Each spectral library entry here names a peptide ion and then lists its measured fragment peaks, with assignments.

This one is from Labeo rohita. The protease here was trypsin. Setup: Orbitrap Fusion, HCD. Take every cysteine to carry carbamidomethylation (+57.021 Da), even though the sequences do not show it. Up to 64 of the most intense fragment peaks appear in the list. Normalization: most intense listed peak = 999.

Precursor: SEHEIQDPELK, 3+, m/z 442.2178
{101.070, 227} Q immonium
{102.054, 264} E immonium
{110.070, 375} H immonium
{120.080, 428}
{127.049, 151}
{127.086, 181}
{129.101, 990} y1-18
{130.085, 344} y1-17
{136.075, 341}
{141.101, 146}
{143.117, 166}
{145.060, 471}
{147.112, 611} y1
{155.080, 365}
{159.112, 344}
{173.055, 420}
{173.477, 230}
{175.118, 541}
{187.106, 118}
{187.143, 602}
{189.086, 129} a2
{199.070, 127} b2-18
{199.106, 141}
{201.122, 111}
{214.080, 164}
{215.138, 117}
{226.117, 319}
{227.101, 480}
{232.091, 121}
{235.107, 218}
{242.076, 183}
{243.648, 243} y4(2+)
{244.127, 172}
{249.097, 122}
{260.086, 275}
{260.195, 535} y2
{261.154, 424}
{267.107, 252}
{274.185, 268}
{284.638, 557}
{302.133, 124}
{340.185, 183} internal-PEL
{342.127, 148} internal-DPE
{354.138, 376} b3
{371.227, 131} y3-18
{385.216, 174}
{408.221, 383}
{444.290, 386}
{455.187, 111} a4
{465.171, 150} b4-18
{483.180, 876} b4
{486.288, 987} y4
{506.234, 136}
{523.247, 999}
{573.332, 160}
{581.288, 199}
{596.263, 350} b5
{601.312, 190} y5
{622.313, 393}
{632.307, 113}
{672.373, 130}
{709.345, 241}
{712.343, 194} y6-17
{729.362, 316}
Match probability: 99%

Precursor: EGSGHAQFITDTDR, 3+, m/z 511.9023
{101.070, 41} Q immonium
{102.054, 58} a1
{110.071, 90} H immonium
{120.080, 410} F immonium
{129.102, 165}
{130.086, 48}
{133.042, 35}
{133.060, 36}
{136.075, 172}
{147.112, 73}
{157.096, 45}
{158.092, 43} y1-17
{169.059, 36} b2-18
{171.076, 32}
{173.461, 37}
{173.479, 94}
{175.118, 301} y1
{185.091, 32}
{187.142, 31}
{201.122, 48}
{207.112, 64}
{217.081, 64} internal-TD
{223.107, 314}
{233.163, 44}
{251.101, 44}
{273.120, 33} y2-17
{290.145, 37} y2
{325.137, 44} b7-18(2+)
{391.192, 315} y3
{400.769, 35}
{409.225, 37}
{422.175, 57}
{448.248, 34}
{448.742, 31}
{450.170, 151} b5-18
{506.218, 242} y4
{519.285, 45}
{521.207, 154} b6-18
{538.233, 158}
{545.760, 58}
{563.239, 50}
{564.279, 31}
{589.265, 92}
{590.245, 35} y5-17
{607.264, 999} y5
{615.308, 44}
{621.270, 45}
{649.264, 491} b7-18
{667.277, 73} b7
{689.347, 36}
{720.345, 149} y6
{768.335, 108}
{779.312, 59}
{786.339, 32}
{793.336, 48}
{795.425, 34}
{796.330, 316} b8-18
{814.343, 101} b8
{830.390, 54}
{867.415, 58} y7
{868.407, 51}
{903.421, 59}
{993.445, 45}
{995.470, 35} y8
Match probability: 99%

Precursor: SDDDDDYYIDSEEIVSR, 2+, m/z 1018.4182
{101.876, 46}
{105.521, 48}
{106.388, 57}
{108.589, 49}
{109.603, 52}
{118.570, 55}
{120.080, 106}
{129.101, 76}
{130.085, 89}
{136.075, 207} Y immonium
{147.111, 136}
{158.214, 78}
{171.074, 199}
{173.476, 941}
{175.118, 102} y1
{200.323, 85}
{203.065, 143} b2
{212.050, 85}
{256.164, 76}
{262.149, 211} y2
{284.157, 96}
{318.092, 131} b3
{346.086, 188} internal-DDD
{361.218, 200} y3
{383.152, 123}
{430.264, 472}
{433.116, 127} b4
{461.115, 132}
{474.295, 120} y4
{548.142, 142} b5
{645.158, 207} b6-18
{663.163, 157} b6
{681.853, 94}
{682.350, 144}
{819.412, 361} y7
{826.223, 166} b7
{901.422, 215}
{901.939, 261}
{902.429, 225}
{934.441, 822} y8
{1022.492, 182}
{1047.520, 999} y9
{1210.581, 884} y10
{1373.643, 224} y11
{1488.682, 174} y12
Match probability: 99%

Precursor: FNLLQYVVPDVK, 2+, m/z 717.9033
{101.070, 33} Q immonium
{120.080, 286} F immonium
{129.101, 76} y1-18
{136.075, 55} Y immonium
{147.111, 92} y1
{173.473, 433}
{174.052, 20}
{199.179, 64} internal-LL-28
{200.138, 33} internal-NL-28
{213.085, 84} internal-PD
{217.095, 81}
{227.175, 31} internal-LL
{228.132, 57} internal-NL
{228.170, 31} y2-18
{234.122, 60} a2
{237.122, 72}
{242.148, 76} internal-LQ
{245.090, 88} b2-17
{246.179, 313} y2
{262.116, 999} b2
{264.133, 30} internal-QY-28
{284.156, 26}
{292.126, 60} internal-QY
{312.153, 135} internal-VPD
{330.179, 79}
{341.215, 72} internal-NLL
{355.233, 39} internal-LLQ
{361.207, 34} y3
{362.203, 48} internal-YVV
{374.169, 36}
{375.199, 435} b3
{391.193, 68} internal-QYV
{405.211, 36} internal-LQY
{411.217, 22} internal-VVPD
{412.226, 19}
{440.247, 52} y4-18
{443.261, 116}
{444.435, 20}
{458.257, 926} y4
{460.270, 56}
{465.752, 26}
{471.255, 23} b4-17
{472.252, 24}
{473.241, 21}
{488.282, 61} b4
{490.262, 52} internal-QYVV
{504.273, 46} internal-LQYV
{557.324, 187} y5
{561.334, 25}
{617.366, 23}
{643.303, 21}
{656.391, 141} y6
{674.415, 30}
{779.402, 27} b6
{819.451, 233} y7
{929.508, 27} y8-18
{930.483, 117} y8-17
{947.508, 246} y8
{969.573, 24}
{1035.520, 35}
{1044.610, 25}
{1060.589, 167} y9
{1152.543, 27}
{1173.677, 51} y10
Match probability: 99%

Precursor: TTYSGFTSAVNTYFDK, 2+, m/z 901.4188
{120.079, 410} F immonium
{127.085, 134}
{129.101, 180} y1-18
{130.085, 191} y1-17
{136.074, 999} Y immonium
{141.897, 112}
{147.112, 168} y1
{171.076, 114}
{173.464, 944}
{173.483, 703}
{175.105, 237} a2
{175.120, 136}
{185.091, 174} b2-18
{197.162, 179}
{203.101, 304} b2
{205.091, 112}
{223.109, 117}
{225.158, 367}
{248.385, 121}
{265.116, 142}
{311.128, 141}
{329.142, 150}
{348.152, 287} b3-18
{354.197, 189}
{409.206, 280} y3
{418.117, 147}
{421.255, 235}
{448.181, 135}
{455.246, 368}
{456.244, 139}
{472.129, 136}
{500.253, 850}
{572.261, 142} y4
{607.298, 217}
{673.309, 194} y5
{696.353, 189}
{769.423, 321}
{773.462, 362}
{787.353, 411} y6
{788.326, 208}
{860.491, 531}
{862.406, 150}
{886.424, 274} y7
{892.887, 162} precursor-17(2+)
{931.528, 658}
{957.437, 236}
{1002.563, 704}
{1044.488, 578} y9
{1068.534, 234}
{1089.595, 840}
{1090.584, 458}
{1145.533, 733} y10
{1160.630, 437}
{1261.675, 202}
{1262.658, 171}
{1263.695, 148}
{1348.696, 174}
{1349.664, 397}
{1350.624, 452}
{1436.656, 308} y13
{1437.656, 325} y13 isotope
{1438.693, 244}
{1601.744, 176}
{1656.286, 164}
Match probability: 99%